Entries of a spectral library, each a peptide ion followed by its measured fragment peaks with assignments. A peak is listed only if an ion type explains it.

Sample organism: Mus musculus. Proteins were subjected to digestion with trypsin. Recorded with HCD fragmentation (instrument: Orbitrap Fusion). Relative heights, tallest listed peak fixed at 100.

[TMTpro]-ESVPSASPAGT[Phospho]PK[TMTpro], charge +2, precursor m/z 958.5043
305.21 11 tag ion
406.26 3 a1
434.26 22 b1
451.32 11 y1
503.28 4 b2-H2O
521.29 28 b2
530.36 3 y2-H2O
548.37 100 y2
592.36 18 a3
599.84 5 y10-H3PO4²⁺
602.35 9 b3-H2O
620.36 61 b3
631.41 6 y3-H3PO4
688.43 13 y4-H3PO4
786.41 3 y4
804.44 6 b5
856.52 18 y6-H3PO4
875.47 11 b6
909.52 31 p-H3PO4²⁺
910.02 42 p-H3PO4²⁺ 13C
943.56 4 y7-H3PO4
954.50 4 y6
962.51 16 b7
1130.61 5 b9
1187.62 4 b10
1198.68 21 y10-H3PO4
1270.66 21 b11-H3PO4
1296.65 5 y10
Confidence in the match: 0.99

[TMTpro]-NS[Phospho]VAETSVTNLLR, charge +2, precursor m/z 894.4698
175.12 8 y1
271.18 3 y2-NH3
305.22 4 tag ion
419.26 6 b1
488.28 10 b2-H3PO4
587.35 5 b3-H3PO4
787.43 3 b5-H3PO4
802.48 3 y7
845.48 100 p-H3PO4²⁺
885.41 3 b5
885.96 5 p-NH3²⁺
903.52 7 y8
1074.57 3 b8-H3PO4
1103.61 12 y10
1202.68 7 y11
1271.69 4 y12-H3PO4
1515.83 5 b12-H3PO4
Confidence in the match: 0.99

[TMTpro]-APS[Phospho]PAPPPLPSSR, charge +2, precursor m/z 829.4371
175.12 6 y1
305.21 13 tag ion
348.26 18 a1
376.25 100 b1
405.25 3 internal-PPPL
425.74 6 y8²⁺
429.21 3 y4-NH3
446.24 9 y4
542.33 30 b3-H3PO4
710.41 9 b5-H3PO4
736.40 3 y7-NH3
753.42 9 y7
780.45 36 p-H3PO4²⁺
780.95 60 p-H3PO4²⁺ 13C
808.39 6 b5
832.47 3 y8-H2O
833.45 10 y8-NH3
850.48 49 y8
921.52 3 y9
1018.57 48 y10
1184.64 34 y12-H3PO4
Confidence in the match: 0.99

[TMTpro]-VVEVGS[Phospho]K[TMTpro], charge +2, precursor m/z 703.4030
305.21 10 tag ion
376.29 10 a1
404.28 26 b1
451.32 9 y1
503.35 12 b2
520.34 4 y2-H3PO4
577.36 15 y3-H3PO4
632.39 16 b3
654.41 100 p-H3PO4²⁺
676.43 8 y4-H3PO4
731.46 17 b4
788.49 4 b5
805.47 9 y5-H3PO4
857.51 6 b6-H3PO4
904.54 13 y6-H3PO4
Confidence in the match: 0.99

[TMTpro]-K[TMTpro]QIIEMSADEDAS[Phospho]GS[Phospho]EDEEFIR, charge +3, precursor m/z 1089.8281
175.12 33 y1
433.29 45 b2²⁺
435.27 40 y3
489.84 65 b3²⁺
546.38 37 b4²⁺
610.90 100 b5²⁺
676.42 39 b6²⁺
693.36 44 y5
719.94 47 b7²⁺
808.39 20 y6
812.97 61 b9²⁺
877.49 24 b10²⁺
935.00 24 b11²⁺
1057.17 42 p-H3PO4³⁺
1091.76 20 b4
Confidence in the match: 0.99